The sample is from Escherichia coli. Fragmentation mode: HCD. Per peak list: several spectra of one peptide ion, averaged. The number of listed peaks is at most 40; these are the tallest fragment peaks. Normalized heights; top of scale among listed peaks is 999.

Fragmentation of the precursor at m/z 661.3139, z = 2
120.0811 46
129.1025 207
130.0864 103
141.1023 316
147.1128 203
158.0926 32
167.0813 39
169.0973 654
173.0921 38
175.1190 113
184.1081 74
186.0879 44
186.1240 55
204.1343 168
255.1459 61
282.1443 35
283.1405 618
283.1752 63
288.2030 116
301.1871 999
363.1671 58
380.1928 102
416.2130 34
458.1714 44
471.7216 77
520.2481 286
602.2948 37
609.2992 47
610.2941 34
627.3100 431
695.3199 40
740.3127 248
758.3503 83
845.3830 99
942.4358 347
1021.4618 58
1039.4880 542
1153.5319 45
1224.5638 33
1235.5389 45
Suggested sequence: PANPPSMPNDPGK 0.99
Modified residues: none | Share of listed intensity explained: 88% | Order not shown by the fragments: P8-N9
Matched peaks:
- 129.1025: y(1)-H2O
- 130.0864: y(1)-NH3
- 141.1023: a(2)
- 147.1128: y(1)
- 158.0926: internal-AN-CO
- 169.0973: b(2)
- 186.0879: internal-AN
- 186.1240: y(2)-H2O
- 204.1343: y(2)
- 255.1459: a(3)
- 282.1443: internal-PPS
- 283.1405: b(3)
- 283.1752: y(3)-H2O
- 301.1871: y(3)
- 363.1671: b(4)-NH3
- 380.1928: b(4)
- 416.2130: y(4)
- 458.1714: internal-MPND
- 471.7216: y(9)^2+
- 520.2481: y(10)^2+
- 609.2992: y(6)-H2O
- 610.2941: y(6)-H2O isotope
- 627.3100: y(6)
- 695.3199: b(7)
- 758.3503: y(7)
- 845.3830: y(8)
- 942.4358: y(9)
- 1039.4880: y(10)
- 1153.5319: y(11)
- 1224.5638: y(12)